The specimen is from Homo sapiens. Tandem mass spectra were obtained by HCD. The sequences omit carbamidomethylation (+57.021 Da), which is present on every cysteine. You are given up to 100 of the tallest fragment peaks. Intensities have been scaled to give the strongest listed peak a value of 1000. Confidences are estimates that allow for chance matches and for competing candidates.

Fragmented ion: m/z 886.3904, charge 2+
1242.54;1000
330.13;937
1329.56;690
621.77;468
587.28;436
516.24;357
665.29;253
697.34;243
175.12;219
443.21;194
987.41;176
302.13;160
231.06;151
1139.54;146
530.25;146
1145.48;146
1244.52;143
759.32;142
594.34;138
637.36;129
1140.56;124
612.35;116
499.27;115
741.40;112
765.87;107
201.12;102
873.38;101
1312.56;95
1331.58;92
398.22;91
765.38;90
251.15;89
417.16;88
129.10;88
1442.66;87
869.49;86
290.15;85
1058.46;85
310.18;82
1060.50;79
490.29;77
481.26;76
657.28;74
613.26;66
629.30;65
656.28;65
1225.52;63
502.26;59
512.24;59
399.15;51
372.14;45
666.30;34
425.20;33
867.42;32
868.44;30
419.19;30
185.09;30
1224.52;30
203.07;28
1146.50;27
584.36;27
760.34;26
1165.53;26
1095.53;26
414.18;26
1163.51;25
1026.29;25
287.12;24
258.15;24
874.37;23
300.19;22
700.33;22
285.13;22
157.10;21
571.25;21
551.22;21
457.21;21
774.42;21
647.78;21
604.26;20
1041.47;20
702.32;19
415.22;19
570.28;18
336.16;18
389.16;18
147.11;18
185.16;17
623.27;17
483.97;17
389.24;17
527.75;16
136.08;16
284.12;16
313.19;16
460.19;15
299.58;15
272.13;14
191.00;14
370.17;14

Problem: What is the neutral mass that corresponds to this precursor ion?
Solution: Subtract 1.00728 from the m/z and multiply the result by 2: 1770.766 Da.

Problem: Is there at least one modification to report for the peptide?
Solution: Negative.

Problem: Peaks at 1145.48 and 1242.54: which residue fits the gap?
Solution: They sit 97.06 apart, and that matches proline (P) (residue mass 97.05).

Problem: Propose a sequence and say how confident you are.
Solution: DDVISPSANNGDAPEDR [firm, 99%]

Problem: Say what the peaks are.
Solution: 157.10 internal SP-CO; 175.12 y1; 185.09 internal SP; 201.12 internal IS; 203.07 a2; 231.06 b2; 272.13 internal SPS; 284.12 internal DAP; 290.15 y2; 300.19 internal VIS; 302.13 a3; 330.13 b3; 370.17 internal PSAN; 415.22 a4; 419.19 y3; 425.20 b4-H2O; 443.21 b4; 512.24 b5-H2O; 516.24 y4; 530.25 b5; 587.28 y5; 613.26 y12-NH3++; 621.77 y12++; 656.28 y13-H2O++; 665.29 y13++; 759.32 y7; 873.38 y8; 987.41 y9; 1058.46 y10; 1145.48 y11; 1224.52 y12-H2O; 1225.52 y12-NH3; 1242.54 y12; 1329.56 y13; 1442.66 y14